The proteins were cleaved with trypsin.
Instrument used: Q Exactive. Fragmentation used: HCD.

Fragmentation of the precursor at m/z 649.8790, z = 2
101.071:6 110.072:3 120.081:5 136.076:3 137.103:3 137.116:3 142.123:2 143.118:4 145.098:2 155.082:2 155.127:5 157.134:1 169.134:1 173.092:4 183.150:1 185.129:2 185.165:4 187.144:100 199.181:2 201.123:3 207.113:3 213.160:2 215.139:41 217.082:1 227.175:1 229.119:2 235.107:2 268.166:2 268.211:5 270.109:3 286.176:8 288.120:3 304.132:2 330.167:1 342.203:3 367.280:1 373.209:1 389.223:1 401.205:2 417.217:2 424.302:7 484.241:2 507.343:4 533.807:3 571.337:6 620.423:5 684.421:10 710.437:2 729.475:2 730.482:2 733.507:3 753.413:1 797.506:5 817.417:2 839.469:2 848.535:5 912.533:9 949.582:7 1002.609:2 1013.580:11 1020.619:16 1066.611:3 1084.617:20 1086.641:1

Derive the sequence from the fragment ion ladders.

From precursor m/z 649.8790 and charge 2+, the neutral mass comes to 1297.743 Da.

y series (read from the C-terminus; start 19.018, water plus a proton):
y1 155.127: +136.109 = K(+8.01)
y2 268.211: +113.084 = L/I
y3 367.280: +99.069 = V
y4 424.302: +57.022 = G
y5 571.337: +147.035 = M(+15.99)
y6 684.421: +113.084 = L/I
y7 797.506: +113.085 = L/I
y8 912.533: +115.027 = D
y9 1013.580: +101.047 = T
y10 1084.617: +71.037 = A
Going from the last y ion to the whole peptide (MH+): 214.13 = maybe L/I + T; order not shown

From the N-terminus, the b series, with one proton (1.007) as its origin:
b2 215.139: +214.132 = maybe L/I + T; order not shown
b3 286.176: +71.037 = A

Reading, N- to C-terminus: [214.132]ATDLLM(ox)GVLK(+8) (unresolved stretches are given as masses). I and L are not distinguished.

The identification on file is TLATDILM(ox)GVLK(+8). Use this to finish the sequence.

TL accounts for the 214.132 gap (calc. 214.132).
Total: 1297.741 Da calculated, 1297.743 Da from the precursor.

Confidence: near certain, 99%
Assigned peaks: y1+ = 155.127; y2+ = 268.211; y3+ = 367.280; y4+ = 424.302; y5+ = 571.337; y6+ = 684.421; y7+ = 797.506; y8+ = 912.533; y9+ = 1013.580; y10+ = 1084.617; b2+ = 215.139; b3+ = 286.176; y1-H2O+ = 137.116; y5-CH4SO+ = 507.343; y6-CH4SO+ = 620.423; y7-CH4SO+ = 733.507; y8-CH4SO+ = 848.535; y9-CH4SO+ = 949.582; y10-CH4SO+ = 1020.619; y10-H2O+ = 1066.611; y10-H2O++ = 533.807; b3-H2O+ = 268.166; b5-H2O+ = 484.241; a2+ = 187.144; int(AT-CO) = 145.098; int(AT-H2O) = 155.082; int(LA-CO) = 157.134; int(AT) = 173.092; int(LA) = 185.129; int(VL-CO) = 185.165; int(IL-CO) = 199.181; int(DI-CO) = 201.123; int(VL) = 213.160; int(TD) = 217.082; int(IL) = 227.175; int(DI) = 229.119; int(ATD-H2O) = 270.109; int(ATD) = 288.120; int(M(ox)GV) = 304.132; int(TDI) = 330.167; int(DIL) = 342.203; int(LATD) = 401.205; int(LM(ox)GV) = 417.217